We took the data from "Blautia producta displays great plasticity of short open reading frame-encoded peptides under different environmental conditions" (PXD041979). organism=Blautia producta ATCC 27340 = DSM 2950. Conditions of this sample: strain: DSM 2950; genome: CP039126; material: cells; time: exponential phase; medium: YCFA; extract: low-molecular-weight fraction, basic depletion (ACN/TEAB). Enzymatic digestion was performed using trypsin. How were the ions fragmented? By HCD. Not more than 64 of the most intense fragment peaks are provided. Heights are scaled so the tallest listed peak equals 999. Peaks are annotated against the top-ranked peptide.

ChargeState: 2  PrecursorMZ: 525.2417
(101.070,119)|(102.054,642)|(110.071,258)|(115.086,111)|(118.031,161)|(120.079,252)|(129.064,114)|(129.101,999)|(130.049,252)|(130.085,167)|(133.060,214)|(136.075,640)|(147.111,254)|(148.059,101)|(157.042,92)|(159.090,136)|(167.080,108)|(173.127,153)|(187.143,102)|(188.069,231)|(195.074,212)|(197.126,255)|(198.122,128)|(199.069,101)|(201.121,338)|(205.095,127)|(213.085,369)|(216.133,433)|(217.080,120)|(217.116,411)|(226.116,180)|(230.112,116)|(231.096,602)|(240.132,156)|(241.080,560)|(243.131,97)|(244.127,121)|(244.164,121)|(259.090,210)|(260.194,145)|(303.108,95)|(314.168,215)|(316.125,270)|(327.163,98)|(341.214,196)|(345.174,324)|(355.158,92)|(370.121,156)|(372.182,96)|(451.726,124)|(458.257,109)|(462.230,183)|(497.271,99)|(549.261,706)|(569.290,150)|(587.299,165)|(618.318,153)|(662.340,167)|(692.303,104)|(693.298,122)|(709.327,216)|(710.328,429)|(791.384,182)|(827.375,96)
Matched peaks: y1 at 205.095, y3 at 462.230, y4 at 549.261, y5 at 662.340, y6 at 791.384, b2 at 259.090, y2-18 at 316.125, b2-18 at 241.080, b3-18 at 370.121, b7-18 at 827.375, a1 at 102.054, a2 at 231.096, int SKE-18 at 327.163, int SKE at 345.174, int EISK at 458.257, imm(W) at 159.090
Call: EEEISKEW (firm)
Molecular formula: C46H68N10O18
Precursor error: -2.3 ppm
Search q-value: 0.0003
From protein: Aspartate dehydrogenase (GXM18_07715, A0ABX6J917)
Species: Blautia producta
Order taken from the database: K6-E7